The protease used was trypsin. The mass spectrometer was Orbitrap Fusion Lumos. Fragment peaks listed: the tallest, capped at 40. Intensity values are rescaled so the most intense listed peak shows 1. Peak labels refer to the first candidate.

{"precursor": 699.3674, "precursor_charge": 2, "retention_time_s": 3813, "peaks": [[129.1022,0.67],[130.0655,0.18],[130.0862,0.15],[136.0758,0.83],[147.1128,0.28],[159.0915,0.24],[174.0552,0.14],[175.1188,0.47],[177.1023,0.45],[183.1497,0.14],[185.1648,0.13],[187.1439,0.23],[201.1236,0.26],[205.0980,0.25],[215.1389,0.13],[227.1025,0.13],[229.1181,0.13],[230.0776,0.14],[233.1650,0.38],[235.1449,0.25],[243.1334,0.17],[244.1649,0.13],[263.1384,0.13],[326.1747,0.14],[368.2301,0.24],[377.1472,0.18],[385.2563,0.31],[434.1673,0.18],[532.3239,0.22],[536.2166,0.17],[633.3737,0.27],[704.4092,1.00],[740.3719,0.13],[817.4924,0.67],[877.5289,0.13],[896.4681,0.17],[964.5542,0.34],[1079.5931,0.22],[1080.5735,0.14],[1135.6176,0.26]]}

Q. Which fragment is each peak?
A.
| m/z | ion |
|---|---|
| 175.1188 | y1 |
| 385.2563 | y3 |
| 532.3239 | y4 |
| 633.3737 | y5 |
| 704.4092 | y6 |
| 817.4924 | y7 |
| 964.5542 | y8 |
| 1079.5931 | y9 |
| 205.0980 | b2 |
| 434.1673 | b4 |
| 368.2301 | y3-NH3 |
| 177.1023 | a2 |
| 230.0776 | internal ND |
| 377.1472 | internal FND |

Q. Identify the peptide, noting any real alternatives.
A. GFNDFIATFPLR
Probability correct: 99%
Also possible: none

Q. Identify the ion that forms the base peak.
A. Ion: y6. m/z: 704.4092. Corresponds to the last 6 residues (ATFPLR), charge 1+.

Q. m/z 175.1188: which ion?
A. The peak at m/z 175.1188 is the ion y1, which here means the last residue (R), charge 1+.

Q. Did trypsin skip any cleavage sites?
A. No missed sites.

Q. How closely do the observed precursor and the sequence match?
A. Expected m/z 699.3642; deviation +4.5 ppm.